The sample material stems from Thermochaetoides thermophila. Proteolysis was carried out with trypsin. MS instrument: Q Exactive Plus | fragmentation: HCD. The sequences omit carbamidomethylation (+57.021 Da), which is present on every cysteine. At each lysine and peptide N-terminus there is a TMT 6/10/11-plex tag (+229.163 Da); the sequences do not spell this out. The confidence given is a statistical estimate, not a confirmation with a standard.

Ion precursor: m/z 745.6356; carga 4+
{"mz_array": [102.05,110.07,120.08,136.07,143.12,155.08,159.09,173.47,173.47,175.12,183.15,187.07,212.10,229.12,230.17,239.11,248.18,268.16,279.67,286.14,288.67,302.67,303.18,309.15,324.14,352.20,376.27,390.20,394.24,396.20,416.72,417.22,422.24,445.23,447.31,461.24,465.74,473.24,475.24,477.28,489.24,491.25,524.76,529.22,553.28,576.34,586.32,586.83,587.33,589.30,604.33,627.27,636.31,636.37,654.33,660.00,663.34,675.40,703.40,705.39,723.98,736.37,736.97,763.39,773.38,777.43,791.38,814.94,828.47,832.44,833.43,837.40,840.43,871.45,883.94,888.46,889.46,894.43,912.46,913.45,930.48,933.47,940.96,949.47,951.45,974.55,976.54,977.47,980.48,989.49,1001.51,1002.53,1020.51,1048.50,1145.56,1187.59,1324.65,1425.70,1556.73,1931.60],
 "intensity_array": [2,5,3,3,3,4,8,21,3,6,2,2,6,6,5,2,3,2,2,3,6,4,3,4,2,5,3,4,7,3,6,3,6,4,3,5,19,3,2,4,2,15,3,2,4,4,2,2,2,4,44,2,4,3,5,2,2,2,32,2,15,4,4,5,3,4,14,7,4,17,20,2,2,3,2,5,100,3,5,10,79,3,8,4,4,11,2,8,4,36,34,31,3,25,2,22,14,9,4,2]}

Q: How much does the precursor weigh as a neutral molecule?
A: 2978.513 Da, the result of (m/z minus 1.00728) times 4.

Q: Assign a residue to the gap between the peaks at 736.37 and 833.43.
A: Measured gap 97.06 versus residue mass 97.05: a match to proline (P).

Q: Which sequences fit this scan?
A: CTIVEGLPGGPIMTHWAPPFQGTQR, 99%

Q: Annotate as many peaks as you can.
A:
175.12 y1
303.18 y2
461.24 y4
589.30 y5
736.37 y6
833.43 y7
930.48 y8
465.74 y8^2
1001.51 y9
1187.59 y10
1324.65 y11
1425.70 y12
1556.73 y13
883.94 y15^2
912.46 y16^2
940.96 y17^2
989.49 y18^2
660.00 y18^3
390.20 b1
491.25 b2
604.33 b3
703.40 b4
832.44 b5
889.46 b6
913.45 y8-17
980.48 y18-18^2
473.24 b2-18
586.32 b3-18
871.45 b6-18
576.34 a3
675.40 a4
155.08 int(PG)
187.07 int(EG)
212.10 int(PGG)
229.12 int(VE)
239.11 int(TH)
268.16 int(GLP)
286.14 int(VEG)
309.15 int(PGGP)
324.14 int(HW)
422.24 int(PGGPI)
553.28 int(PGGPIM)
102.05 immonium E
110.07 immonium H
120.08 immonium F
159.09 immonium W
230.17 cleaved tag

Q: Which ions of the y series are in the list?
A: y1, y2, y4, y5, y6, y7, y8, y9, y10, y11, y12, y13, y15, y16, y17 and y18.